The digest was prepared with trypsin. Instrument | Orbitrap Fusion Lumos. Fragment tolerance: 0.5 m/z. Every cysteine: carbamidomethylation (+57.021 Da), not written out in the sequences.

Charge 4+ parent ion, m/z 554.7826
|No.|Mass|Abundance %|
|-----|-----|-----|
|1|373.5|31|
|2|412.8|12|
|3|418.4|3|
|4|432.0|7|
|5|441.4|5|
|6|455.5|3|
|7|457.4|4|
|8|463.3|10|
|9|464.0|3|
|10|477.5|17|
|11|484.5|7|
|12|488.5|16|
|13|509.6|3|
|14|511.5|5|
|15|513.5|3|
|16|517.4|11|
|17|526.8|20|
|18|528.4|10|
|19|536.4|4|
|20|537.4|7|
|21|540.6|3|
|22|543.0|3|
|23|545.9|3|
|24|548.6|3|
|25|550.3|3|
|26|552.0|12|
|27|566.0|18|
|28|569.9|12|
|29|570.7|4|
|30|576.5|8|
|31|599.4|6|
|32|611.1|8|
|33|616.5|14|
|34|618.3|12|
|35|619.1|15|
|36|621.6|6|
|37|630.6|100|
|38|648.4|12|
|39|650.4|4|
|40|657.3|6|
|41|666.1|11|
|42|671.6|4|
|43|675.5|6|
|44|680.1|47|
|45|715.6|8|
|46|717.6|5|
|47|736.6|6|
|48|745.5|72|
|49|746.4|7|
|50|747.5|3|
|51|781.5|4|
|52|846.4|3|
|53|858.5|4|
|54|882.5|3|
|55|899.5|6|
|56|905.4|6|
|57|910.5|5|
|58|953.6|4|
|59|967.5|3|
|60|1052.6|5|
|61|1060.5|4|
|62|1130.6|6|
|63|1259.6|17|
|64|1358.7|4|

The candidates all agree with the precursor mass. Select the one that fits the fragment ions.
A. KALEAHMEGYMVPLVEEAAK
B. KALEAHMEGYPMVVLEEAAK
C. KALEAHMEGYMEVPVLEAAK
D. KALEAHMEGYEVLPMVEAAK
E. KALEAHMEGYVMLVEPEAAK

Best fit: D
Matched fragment ions of the b and y series: 11 for A, 14 for B, 14 for C, 21 for D and 11 for E.

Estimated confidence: firm
Fragment matches: 373.5 = y7²⁺ | 418.4 = y4 | 513.5 = b5 | 517.4 = y5 | 566.0 = b10²⁺ | 616.5 = y11-H2O²⁺ | 630.6 = b11²⁺ | 648.4 = y6 | 650.4 = b6 | 680.1 = b12²⁺ | 736.6 = b13²⁺ | 745.5 = y7 | 746.4 = y7 13C | 781.5 = b7 | 858.5 = y8 | 910.5 = b8 | 967.5 = b9 | 1130.6 = b10 | 1259.6 = b11 | 1358.7 = b12